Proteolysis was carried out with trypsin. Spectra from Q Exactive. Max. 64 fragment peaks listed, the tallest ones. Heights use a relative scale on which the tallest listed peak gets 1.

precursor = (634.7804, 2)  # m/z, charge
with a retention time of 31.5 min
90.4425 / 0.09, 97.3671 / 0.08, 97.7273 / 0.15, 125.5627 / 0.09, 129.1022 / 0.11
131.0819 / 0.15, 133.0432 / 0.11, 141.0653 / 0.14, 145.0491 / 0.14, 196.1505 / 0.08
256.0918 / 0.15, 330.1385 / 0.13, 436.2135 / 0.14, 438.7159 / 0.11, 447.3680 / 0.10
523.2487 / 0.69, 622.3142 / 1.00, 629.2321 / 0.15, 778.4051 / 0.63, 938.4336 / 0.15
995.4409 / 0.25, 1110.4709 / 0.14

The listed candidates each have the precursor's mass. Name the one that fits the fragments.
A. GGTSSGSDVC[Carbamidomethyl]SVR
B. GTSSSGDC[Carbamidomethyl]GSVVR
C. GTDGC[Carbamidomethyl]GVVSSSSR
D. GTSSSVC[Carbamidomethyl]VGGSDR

C.

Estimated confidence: 99%
Fragment ions: 436.2135 is y4 | 523.2487 is y5 | 622.3142 is y6 | 778.4051 is y8 | 938.4336 is y9 | 995.4409 is y10 | 1110.4709 is y11 | 141.0653 is b2-H2O | 256.0918 is b3-H2O | 629.2321 is b7-H2O | 131.0819 is a2 | 133.0432 is imm. C(cam)